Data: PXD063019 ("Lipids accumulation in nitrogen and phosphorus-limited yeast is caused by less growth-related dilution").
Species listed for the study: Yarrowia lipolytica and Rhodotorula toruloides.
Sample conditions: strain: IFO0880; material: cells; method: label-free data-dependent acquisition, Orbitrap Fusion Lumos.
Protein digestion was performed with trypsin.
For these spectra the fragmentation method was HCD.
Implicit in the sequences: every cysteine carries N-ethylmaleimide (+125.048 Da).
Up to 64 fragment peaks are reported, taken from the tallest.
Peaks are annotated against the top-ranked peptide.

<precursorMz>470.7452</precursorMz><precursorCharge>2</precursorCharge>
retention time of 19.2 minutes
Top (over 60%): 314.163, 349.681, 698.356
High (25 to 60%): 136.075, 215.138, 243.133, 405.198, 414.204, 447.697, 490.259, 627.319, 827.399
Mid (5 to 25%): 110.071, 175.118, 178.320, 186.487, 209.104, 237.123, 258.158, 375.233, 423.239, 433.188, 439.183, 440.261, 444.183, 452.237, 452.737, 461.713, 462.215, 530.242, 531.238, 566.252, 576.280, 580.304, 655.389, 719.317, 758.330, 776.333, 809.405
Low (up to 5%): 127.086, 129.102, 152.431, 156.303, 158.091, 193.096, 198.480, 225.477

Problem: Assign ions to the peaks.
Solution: {"110.071": "immonium H", "158.091": "y1-NH3", "175.118": "y1", "209.104": "internal-AH", "215.138": "a2", "237.123": "y4-NH3++", "243.133": "b2", "314.163": "y5++", "349.681": "y6++", "375.233": "y3", "405.198": "y7-H2O++", "414.204": "y7++", "490.259": "y4", "566.252": "b5", "627.319": "y5", "698.356": "y6", "827.399": "y7"}

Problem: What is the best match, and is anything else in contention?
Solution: IEAHDLSR
Estimated confidence: near certain, 99%

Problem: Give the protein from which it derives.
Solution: Proteophosphoglycan ppg4 (AAT19DRAFT_14366, A0A2T0ABF4, Rhodotorula toruloides), residues 401 to 408 (shared; other genes: 1).

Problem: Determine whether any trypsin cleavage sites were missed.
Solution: It has none.

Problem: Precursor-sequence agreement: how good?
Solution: That is an error of -1.6 ppm, since the calculated m/z is 470.7460.